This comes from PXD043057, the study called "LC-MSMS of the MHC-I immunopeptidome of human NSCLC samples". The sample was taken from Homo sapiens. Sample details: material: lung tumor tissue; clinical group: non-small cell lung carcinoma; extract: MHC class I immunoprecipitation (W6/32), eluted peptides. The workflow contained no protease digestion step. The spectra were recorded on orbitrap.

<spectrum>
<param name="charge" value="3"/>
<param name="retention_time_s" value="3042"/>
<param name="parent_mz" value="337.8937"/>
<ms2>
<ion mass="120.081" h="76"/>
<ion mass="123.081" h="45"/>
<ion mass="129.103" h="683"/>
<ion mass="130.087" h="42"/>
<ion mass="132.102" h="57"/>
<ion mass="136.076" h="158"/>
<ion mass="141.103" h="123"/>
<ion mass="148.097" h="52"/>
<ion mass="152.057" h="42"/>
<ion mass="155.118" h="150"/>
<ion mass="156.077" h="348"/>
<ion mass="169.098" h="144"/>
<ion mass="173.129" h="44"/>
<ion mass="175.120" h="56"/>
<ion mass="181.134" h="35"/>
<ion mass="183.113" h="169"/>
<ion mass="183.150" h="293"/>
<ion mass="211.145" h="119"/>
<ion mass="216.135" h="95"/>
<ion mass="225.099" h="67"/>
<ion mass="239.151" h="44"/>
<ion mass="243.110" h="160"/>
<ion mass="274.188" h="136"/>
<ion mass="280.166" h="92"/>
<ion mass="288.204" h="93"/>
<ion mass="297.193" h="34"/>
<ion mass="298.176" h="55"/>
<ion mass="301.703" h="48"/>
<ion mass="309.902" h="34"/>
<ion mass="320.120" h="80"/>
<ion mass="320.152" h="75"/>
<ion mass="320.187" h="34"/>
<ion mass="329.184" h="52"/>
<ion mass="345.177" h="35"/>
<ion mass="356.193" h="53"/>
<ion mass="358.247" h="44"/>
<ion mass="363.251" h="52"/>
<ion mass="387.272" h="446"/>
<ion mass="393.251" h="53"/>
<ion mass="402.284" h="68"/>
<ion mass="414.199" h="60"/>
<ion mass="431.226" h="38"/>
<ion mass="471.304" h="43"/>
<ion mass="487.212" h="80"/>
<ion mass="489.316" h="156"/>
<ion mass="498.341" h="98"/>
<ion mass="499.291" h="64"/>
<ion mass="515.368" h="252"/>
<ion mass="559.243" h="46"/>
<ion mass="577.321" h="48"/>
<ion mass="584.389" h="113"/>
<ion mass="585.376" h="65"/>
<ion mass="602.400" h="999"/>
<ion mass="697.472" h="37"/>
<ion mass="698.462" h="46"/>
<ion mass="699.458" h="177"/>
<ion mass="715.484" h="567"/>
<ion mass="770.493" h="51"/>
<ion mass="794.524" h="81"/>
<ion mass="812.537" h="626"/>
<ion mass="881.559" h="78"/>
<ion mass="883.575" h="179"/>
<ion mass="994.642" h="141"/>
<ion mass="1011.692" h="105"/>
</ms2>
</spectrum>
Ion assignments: y1 +L at 132.102; y2 +R at 288.204; y3 +V at 387.272; y4 +K at 515.368; y5 +S at 602.400; y5 2+ at 301.703; y6 +L at 715.484; y6 2+ at 358.247; y7 +P at 812.537; y8 +A at 883.575; b3 +KAP at 297.193; y4-NH3 at 498.341; y5-H2O at 584.389; y5-NH3 at 585.376; y6-H2O at 697.472; y6-NH3 at 698.462; y7-H2O at 794.524; b2-NH3 at 183.113; b3-NH3 at 280.166; b4-NH3 at 393.251; int AP-CO at 141.103; int AP at 169.098; int PL-CO at 183.150; int PL at 211.145; int SK at 216.135; int PLS at 298.176; int SKVR at 471.304
Top hit: KAPLSKVRL (confidence 99%)
Elemental formula: C46H86N14O11 | Calculated mass: 1010.6600 Da | Matched intensity: 58% | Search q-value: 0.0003 | Protein's organism: Homo sapiens | Observed mass: 1010.659 Da | Order not shown by the fragments: none